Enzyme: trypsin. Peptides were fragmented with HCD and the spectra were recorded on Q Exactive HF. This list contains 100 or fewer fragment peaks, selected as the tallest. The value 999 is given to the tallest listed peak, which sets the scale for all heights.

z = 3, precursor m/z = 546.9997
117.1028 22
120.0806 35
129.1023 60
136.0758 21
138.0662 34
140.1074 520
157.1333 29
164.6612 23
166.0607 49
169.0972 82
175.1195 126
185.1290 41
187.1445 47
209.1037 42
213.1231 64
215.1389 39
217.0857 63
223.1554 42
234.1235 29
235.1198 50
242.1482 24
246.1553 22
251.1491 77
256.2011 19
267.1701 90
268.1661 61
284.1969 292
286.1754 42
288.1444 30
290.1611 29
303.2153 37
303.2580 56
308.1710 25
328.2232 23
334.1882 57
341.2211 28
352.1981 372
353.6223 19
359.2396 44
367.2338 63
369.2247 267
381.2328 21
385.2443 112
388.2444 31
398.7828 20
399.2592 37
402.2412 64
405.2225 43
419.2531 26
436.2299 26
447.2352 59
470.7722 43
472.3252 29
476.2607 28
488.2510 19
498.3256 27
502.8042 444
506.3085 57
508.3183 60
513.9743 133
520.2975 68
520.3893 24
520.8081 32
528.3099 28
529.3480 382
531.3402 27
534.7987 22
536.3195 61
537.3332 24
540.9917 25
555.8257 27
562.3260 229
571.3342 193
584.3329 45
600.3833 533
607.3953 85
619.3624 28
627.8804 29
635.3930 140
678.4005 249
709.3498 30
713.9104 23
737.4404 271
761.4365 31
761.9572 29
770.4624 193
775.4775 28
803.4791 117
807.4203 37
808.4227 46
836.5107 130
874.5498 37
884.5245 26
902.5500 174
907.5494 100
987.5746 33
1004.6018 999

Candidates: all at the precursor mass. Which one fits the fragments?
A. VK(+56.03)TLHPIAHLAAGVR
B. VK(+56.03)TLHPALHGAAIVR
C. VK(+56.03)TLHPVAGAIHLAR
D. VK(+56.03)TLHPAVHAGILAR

D
The number of matched b and y ions is 14 for A, 17 for B, 17 for C and 25 for D.

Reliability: 0.90
Interpreted peaks: int(LA-CO) (157.1333), int(PA) (169.0972), y1 (175.1195), int(LA) (185.1290), int(TL-CO) (187.1445), int(HA) (209.1037), int(TL) (215.1389), int(LH-CO) (223.1554), int(HP) (235.1198), int(AGI) (242.1482), y2 (246.1553), int(LH) (251.1491), a2 (256.2011), b2-NH3 (267.1701), int(PAV) (268.1661), b2 (284.1969), int(K(+56.03)T) (286.1754), int(AVH) (308.1710), int(TLH-H2O) (334.1882), int(TLH) (352.1981), y3 (359.2396), b3-H2O (367.2338), y7²⁺ (369.2247), b3 (385.2443), int(K(+56.03)TL) (399.2592), b7²⁺ (402.2412), int(HPAV) (405.2225), y4 (472.3252), int(PAVHA) (476.2607), b4 (498.3256), y10²⁺ (502.8042), y14³⁺ (513.9743), y5 (529.3480), int(K(+56.03)TLH) (536.3195), prec-H2O³⁺ (540.9917), b10²⁺ (555.8257), y11²⁺ (571.3342), b11²⁺ (584.3329), y6 (600.3833), a5 (607.3953), y12-NH3²⁺ (619.3624), y12²⁺ (627.8804), b5 (635.3930), y13²⁺ (678.4005), y7 (737.4404), y14-NH3²⁺ (761.9572), y14²⁺ (770.4624), b7 (803.4791), y8 (836.5107), a8 (874.5498), b8 (902.5500), y9 (907.5494), y10-NH3 (987.5746), y10 (1004.6018)